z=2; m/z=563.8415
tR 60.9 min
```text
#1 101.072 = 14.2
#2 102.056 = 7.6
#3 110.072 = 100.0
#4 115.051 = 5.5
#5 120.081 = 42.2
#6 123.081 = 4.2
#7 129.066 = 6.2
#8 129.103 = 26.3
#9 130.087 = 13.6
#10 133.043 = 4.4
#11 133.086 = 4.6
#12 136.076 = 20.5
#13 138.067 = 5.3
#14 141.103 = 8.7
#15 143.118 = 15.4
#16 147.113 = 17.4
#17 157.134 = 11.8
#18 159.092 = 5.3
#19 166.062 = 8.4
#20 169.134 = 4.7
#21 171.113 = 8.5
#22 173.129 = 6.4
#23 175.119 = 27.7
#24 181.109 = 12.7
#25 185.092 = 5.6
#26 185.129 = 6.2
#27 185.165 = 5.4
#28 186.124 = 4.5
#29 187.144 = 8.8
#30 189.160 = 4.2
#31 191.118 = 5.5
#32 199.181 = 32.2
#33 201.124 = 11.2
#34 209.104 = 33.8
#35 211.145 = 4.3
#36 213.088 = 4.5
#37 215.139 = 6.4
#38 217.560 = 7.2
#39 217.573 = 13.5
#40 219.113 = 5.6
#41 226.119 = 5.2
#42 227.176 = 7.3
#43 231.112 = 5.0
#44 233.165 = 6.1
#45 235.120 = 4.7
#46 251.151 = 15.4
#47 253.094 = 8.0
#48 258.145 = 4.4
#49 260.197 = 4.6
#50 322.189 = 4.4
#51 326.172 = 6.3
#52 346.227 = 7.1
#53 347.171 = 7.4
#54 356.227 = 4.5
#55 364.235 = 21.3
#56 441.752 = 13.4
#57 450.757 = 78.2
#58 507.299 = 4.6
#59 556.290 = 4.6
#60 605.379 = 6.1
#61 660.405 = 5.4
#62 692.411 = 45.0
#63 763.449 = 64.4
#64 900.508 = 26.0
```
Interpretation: IIHASFLVAR 0.99
PTMs: none
Formula: C53H87N15O12
Calculated monoisotopic mass: 1125.6659 Da
Matched intensity: 63%
Measured neutral mass: 1125.668 Da
Annotation: {"110.072": "H immonium", "120.081": "F immonium", "143.118": "int(VA-CO)", "171.113": "int(VA)", "175.119": "y1", "181.109": "int(HA-CO)", "199.181": "a2", "209.104": "int(HA)", "227.176": "b2", "251.151": "int(IH)", "322.189": "int(IHA)", "346.227": "b3-H2O", "364.235": "b3", "441.752": "y8-H2O++", "450.757": "y8++", "507.299": "y9++", "605.379": "y5", "692.411": "y6", "763.449": "y7", "900.508": "y8"}

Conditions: The sample material stems from Homo sapiens. Conditions of this sample: strain: U2OS; material: cells; treatment: MG132 (proteasome inhibitor); dose: 10 µM; time: 4 h; medium: DMEM with 10% fetal bovine serum; extract: diGly (K-ε-GG) antibody enrichment; fraction: pool P2. Enzymatic digestion was performed using trypsin. Peptides were fragmented with HCD and the spectra were recorded on Q Exactive.